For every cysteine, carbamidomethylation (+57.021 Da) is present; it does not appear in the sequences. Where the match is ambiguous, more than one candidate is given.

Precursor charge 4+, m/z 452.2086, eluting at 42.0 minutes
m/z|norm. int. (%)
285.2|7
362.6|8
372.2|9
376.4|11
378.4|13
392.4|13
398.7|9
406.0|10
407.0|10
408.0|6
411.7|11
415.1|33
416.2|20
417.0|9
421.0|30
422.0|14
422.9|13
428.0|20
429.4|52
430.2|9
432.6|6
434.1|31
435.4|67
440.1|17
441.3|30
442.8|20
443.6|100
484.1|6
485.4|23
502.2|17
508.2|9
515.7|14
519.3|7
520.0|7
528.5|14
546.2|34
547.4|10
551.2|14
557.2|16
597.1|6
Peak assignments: b2 = 285.2; b6^2 = 376.4; b7^2 = 411.7; b11^3 = 421.0; b4 = 485.4; b9^2 = 515.7; y9-H2O^2 = 519.3; y9^2 = 528.5; y4 = 546.2; y4 M+1 = 547.4; y10^2 = 597.1
Peptide matches:
1. HFAEEHAAHTENAWR (confidence 99%)
Modifications: none
Elemental formula: C79H108N26O24
Calculated monoisotopic mass: 1804.8030 Da
Precursor error: +1.3 ppm
Intensity explained: 22%
Bond coverage: 7 of 14
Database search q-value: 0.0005
Protein's organism: Saccharomyces cerevisiae
Observed mass: 1804.805 Da
Order not fixed by the main ion series: H1-F2, A3-E4, A8-H9, T10-E11, N12-R15

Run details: Derived from Saccharomyces cerevisiae. Recorded for this sample: material: mother cells; treatment: alpha-factor synchronization; time: one cell cycle after G1 release; fraction: fraction 10. enzyme=trypsin. Instrument used: LTQ Orbitrap. MS2 resolution: low (0.5 m/z tolerance).